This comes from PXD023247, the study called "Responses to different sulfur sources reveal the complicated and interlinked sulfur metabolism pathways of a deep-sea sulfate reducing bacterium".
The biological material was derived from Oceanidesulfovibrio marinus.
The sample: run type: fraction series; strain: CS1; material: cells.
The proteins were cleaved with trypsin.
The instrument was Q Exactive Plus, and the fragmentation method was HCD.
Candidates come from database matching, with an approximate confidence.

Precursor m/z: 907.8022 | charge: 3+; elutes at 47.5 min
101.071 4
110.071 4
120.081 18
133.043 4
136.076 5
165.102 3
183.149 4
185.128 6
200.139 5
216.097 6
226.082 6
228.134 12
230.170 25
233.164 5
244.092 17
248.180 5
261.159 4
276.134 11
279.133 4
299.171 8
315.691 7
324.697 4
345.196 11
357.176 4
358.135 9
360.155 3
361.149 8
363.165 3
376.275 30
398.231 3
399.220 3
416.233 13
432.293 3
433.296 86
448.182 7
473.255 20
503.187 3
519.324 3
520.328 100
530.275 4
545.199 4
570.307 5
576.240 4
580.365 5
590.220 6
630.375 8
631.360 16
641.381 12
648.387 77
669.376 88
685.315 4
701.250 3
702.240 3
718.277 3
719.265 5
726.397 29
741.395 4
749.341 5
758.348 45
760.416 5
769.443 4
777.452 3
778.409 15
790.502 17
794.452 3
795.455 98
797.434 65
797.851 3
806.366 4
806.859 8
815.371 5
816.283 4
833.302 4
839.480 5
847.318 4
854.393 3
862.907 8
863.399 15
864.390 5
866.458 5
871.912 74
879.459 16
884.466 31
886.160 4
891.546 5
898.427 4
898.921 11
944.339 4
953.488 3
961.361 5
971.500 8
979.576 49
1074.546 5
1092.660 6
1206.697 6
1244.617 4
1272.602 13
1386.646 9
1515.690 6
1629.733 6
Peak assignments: 520.328 -> y3, 795.455 -> y5, 669.376 -> b5, 433.296 -> y2, 648.387 -> y4, 797.434 -> b7, 979.576 -> y7, 884.466 -> b8, 376.275 -> y1, 726.397 -> b6, 230.170 -> cleaved tag, 473.255 -> b3, 120.081 -> immonium F, 244.092 -> int. NE, 631.360 -> y4-17, 1272.602 -> b12, 416.233 -> b2, 228.134 -> int. NL, 641.381 -> a5, 276.134 -> int. FQ, 345.196 -> b1, 358.135 -> int. NEN, 1386.646 -> b13, 299.171 -> int. NLA, 971.500 -> b9, 630.375 -> y4-18, 315.691 -> y4-18^2, 448.182 -> int. GFNE, 1092.660 -> y8, 185.128 -> int. LA, 216.097 -> int. QS, 226.082 -> int. NE-18, 1629.733 -> b15, 1515.690 -> b14, 1206.697 -> y9, 200.139 -> int. NL-28, 233.164 -> int. LF-28, 570.307 -> b4, 866.458 -> b8-18, 261.159 -> int. LF, 357.176 -> int. ENL, 101.071 -> immonium Q, 324.697 -> y4^2, 769.443 -> a7, 398.231 -> y5^2, 363.165 -> int. FQS, 953.488 -> b9-18
Best hit: [+229.1629]-DAGPVGASSN[-17.0265]GFNENLALFQSGK[+229.1629] (likely, 70%)
Precursor neutral mass: 2720.385 Da